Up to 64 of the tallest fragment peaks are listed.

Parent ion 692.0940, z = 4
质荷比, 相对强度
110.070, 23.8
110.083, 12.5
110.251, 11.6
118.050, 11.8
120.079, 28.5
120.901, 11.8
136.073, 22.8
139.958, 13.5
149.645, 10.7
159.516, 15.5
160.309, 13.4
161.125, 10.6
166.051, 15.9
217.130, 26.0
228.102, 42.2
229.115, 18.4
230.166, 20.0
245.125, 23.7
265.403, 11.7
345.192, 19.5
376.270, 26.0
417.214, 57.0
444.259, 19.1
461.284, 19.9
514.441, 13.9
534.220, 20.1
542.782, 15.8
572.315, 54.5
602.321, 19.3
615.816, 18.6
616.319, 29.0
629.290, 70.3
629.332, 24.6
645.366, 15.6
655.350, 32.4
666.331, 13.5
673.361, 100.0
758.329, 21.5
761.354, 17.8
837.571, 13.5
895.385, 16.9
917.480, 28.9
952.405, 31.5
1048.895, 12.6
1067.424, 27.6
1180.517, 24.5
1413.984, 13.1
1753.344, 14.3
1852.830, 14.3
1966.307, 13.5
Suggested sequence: [TMT6plex]-DVQTPFVVELEVLDGHEPDGGQR
Estimated confidence: 99%
Lower-ranked matches: none in contention
Molecular formula: C118[13C]4H190N31[15N]O41
Calculated mass: 2764.3871 Da
Backbone bonds with an ion: 13 of 22
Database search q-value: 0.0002
Order taken from the database: P5-F6, V7-E9, L10-V12, P18-D19, G20-R23
Assignments:
ion	m/z
y(4)	417.214
y(6) +PD	629.290
y(7) +E	758.329
y(8) +H	895.385
y(9) +G	952.405
y(10) +D	1067.424
y(10)++	534.220
y(11) +L	1180.517
y(14)++ +LEV	761.354
b(1) +[TMT6plex]-D	345.192
b(2) +V	444.259
b(3) +Q	572.315
b(4) +T	673.361
b(6) +PF	917.480
b(4)-H2O	655.350
a(4)	645.366
int. PF-CO	217.130
int. VE	229.115
int. PF	245.125
Imm-H	110.070
Imm-F	120.079
intact tag	230.166

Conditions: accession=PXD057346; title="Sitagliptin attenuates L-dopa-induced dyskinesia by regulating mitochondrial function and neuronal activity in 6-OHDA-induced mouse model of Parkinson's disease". Sample from Mus musculus. Recorded for this sample: run type: fraction series; material: striatum; mixed conditions: vehicle + L-dopa and sitagliptin + L-dopa; fraction: fraction 09. Proteins were digested with trypsin. Which instrument and fragmentation? Orbitrap Exploris 240 and HCD.